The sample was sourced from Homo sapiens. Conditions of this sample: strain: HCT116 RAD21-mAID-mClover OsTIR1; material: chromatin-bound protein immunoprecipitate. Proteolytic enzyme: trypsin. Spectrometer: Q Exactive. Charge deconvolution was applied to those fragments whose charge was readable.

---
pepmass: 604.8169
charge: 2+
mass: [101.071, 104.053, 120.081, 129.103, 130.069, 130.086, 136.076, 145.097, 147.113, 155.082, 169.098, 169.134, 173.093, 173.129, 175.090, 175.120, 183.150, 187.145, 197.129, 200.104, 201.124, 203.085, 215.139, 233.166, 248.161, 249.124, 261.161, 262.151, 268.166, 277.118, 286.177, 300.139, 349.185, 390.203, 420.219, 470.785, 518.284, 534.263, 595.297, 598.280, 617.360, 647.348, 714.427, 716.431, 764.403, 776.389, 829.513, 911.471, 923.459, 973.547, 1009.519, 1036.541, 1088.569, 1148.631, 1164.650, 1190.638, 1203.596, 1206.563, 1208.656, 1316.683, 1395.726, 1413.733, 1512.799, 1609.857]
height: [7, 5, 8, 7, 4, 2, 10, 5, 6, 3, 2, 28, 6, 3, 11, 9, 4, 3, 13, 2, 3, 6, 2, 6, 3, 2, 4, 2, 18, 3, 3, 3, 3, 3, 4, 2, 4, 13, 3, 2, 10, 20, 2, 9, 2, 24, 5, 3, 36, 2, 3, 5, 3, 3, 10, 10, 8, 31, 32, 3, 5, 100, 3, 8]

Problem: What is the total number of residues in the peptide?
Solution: The peptide has 11 residues.

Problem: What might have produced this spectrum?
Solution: ATIFEINASSR (99%)

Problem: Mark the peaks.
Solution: 120.081 (immonium F), 145.097 (a2), 155.082 (b2-H2O), 173.093 (b2), 175.120 (y1), 262.151 (y2), 268.166 (b3-H2O), 286.177 (b3), 349.185 (y3), 390.203 (internal-IFE), 420.219 (y4), 534.263 (y5), 647.348 (y6), 776.389 (y7), 923.459 (y8), 1036.541 (y9)

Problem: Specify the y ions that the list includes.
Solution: y1, y2, y3, y4, y5, y6, y7, y8 and y9.

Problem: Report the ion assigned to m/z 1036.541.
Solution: m/z 1036.541 is identified as y9, representing the last 9 residues (IFEINASSR), charge 1+.